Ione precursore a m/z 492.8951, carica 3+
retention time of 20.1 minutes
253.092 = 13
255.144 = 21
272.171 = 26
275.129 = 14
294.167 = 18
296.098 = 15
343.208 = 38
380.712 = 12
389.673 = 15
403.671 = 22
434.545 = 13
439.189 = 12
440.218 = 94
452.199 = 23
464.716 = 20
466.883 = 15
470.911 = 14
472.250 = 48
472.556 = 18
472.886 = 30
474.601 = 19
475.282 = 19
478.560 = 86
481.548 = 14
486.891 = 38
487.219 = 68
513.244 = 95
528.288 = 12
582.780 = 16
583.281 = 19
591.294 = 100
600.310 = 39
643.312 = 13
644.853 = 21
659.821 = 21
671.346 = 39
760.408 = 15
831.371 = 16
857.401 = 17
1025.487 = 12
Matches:
  (+43.01)-DHRPPC(+57.02)AQEAPR | 99%
Modified residues: carbamylation on the N-terminus and carbamidomethylation on C6; Theoretical neutral mass: 1475.6688 Da; Error: -3.6 ppm; Protein match: Sequestosome-1 (SQSTM1, Q13501); Position in protein: 108-119; Neutral mass: 1475.663 Da; Order not fixed by the main ion series: P11-R12
Marked peaks: 255.144 = y(2)-NH3 | 272.171 = y(2) | 275.129 = b(4)²⁺ | 294.167 = internal-HR | 296.098 = b(2) | 343.208 = y(3) | 403.671 = b(6)²⁺ | 439.189 = b(7)²⁺ | 440.218 = y(11)³⁺ | 452.199 = b(3) | 464.716 = y(8)²⁺ | 472.250 = y(4) | 486.891 = precursor-H2O³⁺ | 487.219 = precursor-NH3³⁺ | 513.244 = y(9)²⁺ | 582.780 = y(10)-NH3²⁺ | 583.281 = y(5)-NH3 | 591.294 = y(10)²⁺ | 600.310 = y(5) | 659.821 = y(11)²⁺ | 671.346 = y(6) | 831.371 = y(7) | 1025.487 = y(9)

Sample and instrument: Sample from Homo sapiens. The sample: strain: BT-474; material: cultured breast cancer cells; extract: full proteome, hydrophilic strong anion exchange fractionation; fraction: 4. The proteins underwent trypsin digestion. Precursors were fragmented using HCD.